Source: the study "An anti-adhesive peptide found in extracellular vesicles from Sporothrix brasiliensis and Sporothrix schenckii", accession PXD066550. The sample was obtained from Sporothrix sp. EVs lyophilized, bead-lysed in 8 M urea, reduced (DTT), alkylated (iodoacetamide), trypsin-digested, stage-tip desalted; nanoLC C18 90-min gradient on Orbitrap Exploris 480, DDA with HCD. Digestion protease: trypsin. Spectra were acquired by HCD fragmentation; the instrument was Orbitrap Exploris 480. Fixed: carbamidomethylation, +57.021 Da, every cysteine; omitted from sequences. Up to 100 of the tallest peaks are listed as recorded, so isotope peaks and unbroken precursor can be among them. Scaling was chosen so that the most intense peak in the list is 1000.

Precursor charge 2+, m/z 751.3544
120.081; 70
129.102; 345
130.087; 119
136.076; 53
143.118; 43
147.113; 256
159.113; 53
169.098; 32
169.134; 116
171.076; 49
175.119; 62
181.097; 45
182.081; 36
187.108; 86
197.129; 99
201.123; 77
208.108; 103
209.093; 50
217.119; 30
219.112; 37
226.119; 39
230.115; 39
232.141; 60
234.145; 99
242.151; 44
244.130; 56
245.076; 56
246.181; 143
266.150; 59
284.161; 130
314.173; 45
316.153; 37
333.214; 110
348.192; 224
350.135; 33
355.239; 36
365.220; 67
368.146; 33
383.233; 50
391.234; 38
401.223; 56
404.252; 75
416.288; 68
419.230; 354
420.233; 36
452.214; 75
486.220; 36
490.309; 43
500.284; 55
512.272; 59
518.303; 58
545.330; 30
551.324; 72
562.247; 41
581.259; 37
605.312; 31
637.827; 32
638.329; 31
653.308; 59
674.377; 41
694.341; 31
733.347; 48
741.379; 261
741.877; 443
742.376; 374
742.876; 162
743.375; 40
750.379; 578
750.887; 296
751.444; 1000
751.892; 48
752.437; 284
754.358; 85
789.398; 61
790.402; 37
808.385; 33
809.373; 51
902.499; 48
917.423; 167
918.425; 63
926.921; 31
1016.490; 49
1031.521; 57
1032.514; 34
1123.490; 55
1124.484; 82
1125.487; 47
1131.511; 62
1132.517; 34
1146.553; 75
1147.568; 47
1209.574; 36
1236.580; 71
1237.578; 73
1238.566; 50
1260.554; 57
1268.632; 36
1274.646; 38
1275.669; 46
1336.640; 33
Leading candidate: AGIEDVYTSSSGSTK
Match confidence: 90%
Theoretical neutral mass: 1500.6944 Da
Matched intensity: 15%
Bond coverage: 7 of 14
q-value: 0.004
Labelled peaks: 129.102 [y1-H2O], 130.087 [y1-NH3], 136.076 [Y immonium], 147.113 [y1], 242.151 [b3], 486.220 [b5], 653.308 [y7], 754.358 [y8], 917.423 [y9], 918.425 [y9 isotope], 1016.490 [y10], 1131.511 [y11], 1132.517 [y11 isotope], 1260.554 [y12]